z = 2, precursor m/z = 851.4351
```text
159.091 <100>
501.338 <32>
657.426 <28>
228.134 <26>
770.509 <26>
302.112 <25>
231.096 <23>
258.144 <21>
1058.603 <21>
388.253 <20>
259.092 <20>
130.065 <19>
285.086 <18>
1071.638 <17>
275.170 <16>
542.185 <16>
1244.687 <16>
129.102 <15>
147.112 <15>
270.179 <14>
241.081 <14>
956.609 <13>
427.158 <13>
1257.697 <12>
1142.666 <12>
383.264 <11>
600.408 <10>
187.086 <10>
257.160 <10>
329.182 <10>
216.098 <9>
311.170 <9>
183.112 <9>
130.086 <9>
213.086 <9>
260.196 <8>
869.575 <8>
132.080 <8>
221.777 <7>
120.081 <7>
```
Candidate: EEWDADSVLGVLLQK - 99%
Mods: none
Precursor mass error: -3.8 ppm
Bond coverage: 13 of 14
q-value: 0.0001
Neutral mass: 1700.856 Da
Ions assigned: {"129.102": "y1-H2O", "130.086": "y1-NH3", "147.112": "y1", "159.091": "imm W", "231.096": "a2", "241.081": "b2-H2O", "257.160": "y2-H2O", "258.144": "y2-NH3", "259.092": "b2", "270.179": "VLG internal", "275.170": "y2", "302.112": "WD internal", "383.264": "LGVL internal", "388.253": "y3", "427.158": "b3-H2O", "501.338": "y4", "542.185": "b4-H2O", "600.408": "y5", "657.426": "y6", "770.509": "y7", "869.575": "y8", "956.609": "y9", "1071.638": "y10", "1142.666": "y11", "1257.697": "y12"}

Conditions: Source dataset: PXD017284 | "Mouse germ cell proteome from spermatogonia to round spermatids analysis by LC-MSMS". Sample species: Mus musculus. Sample conditions: material: male germ cells; fraction: fraction 3. Proteolysis: trypsin. Run on Q Exactive HF, fragmented with HCD.